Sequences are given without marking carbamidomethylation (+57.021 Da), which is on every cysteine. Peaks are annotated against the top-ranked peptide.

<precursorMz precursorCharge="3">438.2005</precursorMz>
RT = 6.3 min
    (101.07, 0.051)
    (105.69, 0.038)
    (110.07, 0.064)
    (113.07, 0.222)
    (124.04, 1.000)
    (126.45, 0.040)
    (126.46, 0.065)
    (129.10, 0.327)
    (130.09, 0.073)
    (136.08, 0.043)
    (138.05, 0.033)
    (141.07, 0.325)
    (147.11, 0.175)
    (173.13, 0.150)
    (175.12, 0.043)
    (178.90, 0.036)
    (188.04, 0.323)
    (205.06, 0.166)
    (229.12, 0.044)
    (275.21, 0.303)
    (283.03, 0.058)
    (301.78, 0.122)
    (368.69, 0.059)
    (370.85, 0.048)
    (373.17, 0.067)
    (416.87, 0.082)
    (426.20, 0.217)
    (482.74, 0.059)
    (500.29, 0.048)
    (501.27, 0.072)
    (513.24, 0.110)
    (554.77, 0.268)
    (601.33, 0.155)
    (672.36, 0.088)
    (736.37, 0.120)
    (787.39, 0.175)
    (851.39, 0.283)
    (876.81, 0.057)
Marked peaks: 147.11 (y(1)) | 275.21 (y(2)) | 736.37 (y(6)) | 368.69 (y(6)++) | 851.39 (y(7)) | 426.20 (y(7)++) | 482.74 (y(8)++) | 554.77 (y(10)++) | 205.06 (b(2)) | 129.10 (y(1)-H2O) | 130.09 (y(1)-NH3) | 500.29 (y(4)-H2O) | 601.33 (y(5)-CH4SO) | 672.36 (y(6)-CH4SO) | 787.39 (y(7)-CH4SO) | 141.07 (b(2)-CH4SO) | 416.87 (precursor-CH4SO+++) | 373.17 (GSID internal) | 101.07 (Q immonium)
Proposed sequence: GM(+15.99)GSIDAM(+15.99)QDKK
Estimated probability: 99%
Other possibilities: none in contention
Mods: oxidation on M2 and oxidation on M8; Elemental formula: C51H89N15O21S2; Calculated mass: 1311.5799 Da; Mass error: -0.2 ppm; Bonds covered: 6 of 11; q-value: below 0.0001; Observed mass: 1311.580 Da; Residues whose order the peaks leave open: G1-M2, G3-S4, A7-D10

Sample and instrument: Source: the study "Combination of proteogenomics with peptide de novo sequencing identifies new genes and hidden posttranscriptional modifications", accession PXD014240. In terms of species, the sample is from Sordaria macrospora. Sample details: strain: R19027 (wild type); genotype: wild type; genome: PRJNA391581; material: mycelium; time: 7 days; medium: BMM liquid medium; method: trypsin digestion, pH 8. Proteins were proteolysed with trypsin.